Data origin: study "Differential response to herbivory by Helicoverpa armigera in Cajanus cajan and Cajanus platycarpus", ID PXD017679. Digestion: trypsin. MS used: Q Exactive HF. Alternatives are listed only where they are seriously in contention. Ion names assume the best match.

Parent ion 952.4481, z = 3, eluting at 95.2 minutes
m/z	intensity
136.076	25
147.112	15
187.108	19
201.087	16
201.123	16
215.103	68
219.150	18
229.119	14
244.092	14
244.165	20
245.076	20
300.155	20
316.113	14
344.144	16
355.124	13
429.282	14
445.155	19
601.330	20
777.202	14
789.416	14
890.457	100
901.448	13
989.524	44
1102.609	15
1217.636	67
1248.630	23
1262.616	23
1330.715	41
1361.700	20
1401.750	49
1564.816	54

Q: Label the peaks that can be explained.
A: y1 +K at 147.112; y2 +P at 244.165; y4 +GK at 429.282; y6 +GD at 601.330; y8 +ST at 789.416; y9 +T at 890.457; y10 +V at 989.524; y11 +I at 1102.609; y12 +D at 1217.636; y13 +I at 1330.715; y14 +A at 1401.750; y15 +Y at 1564.816; b2 +VD at 215.103; b3 +E at 344.144; a2 at 187.108; int. EA at 201.087; int. VT at 201.123; int. EV at 229.119; int. EN at 244.092; int. DE at 245.076; int. AID at 300.155; int. DEA at 316.113; int. DEAE at 445.155; Y immonium at 136.076

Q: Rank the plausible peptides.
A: VDEAEFEENEVYAIDIVTSTGDGKPK, 0.90

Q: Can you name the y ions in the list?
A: y1, y2, y4, y6, y8, y9, y10, y11, y12, y13, y14 and y15.

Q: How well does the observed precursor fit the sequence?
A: The calculated m/z is 952.4538, so the error is -6.0 ppm.

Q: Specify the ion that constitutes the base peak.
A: Identity of m/z 890.457: y9 - the last 9 residues (TSTGDGKPK), charge 1+.

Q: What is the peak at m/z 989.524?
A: What appears at m/z 989.524 is y10, namely the last 10 residues (VTSTGDGKPK), charge 1+.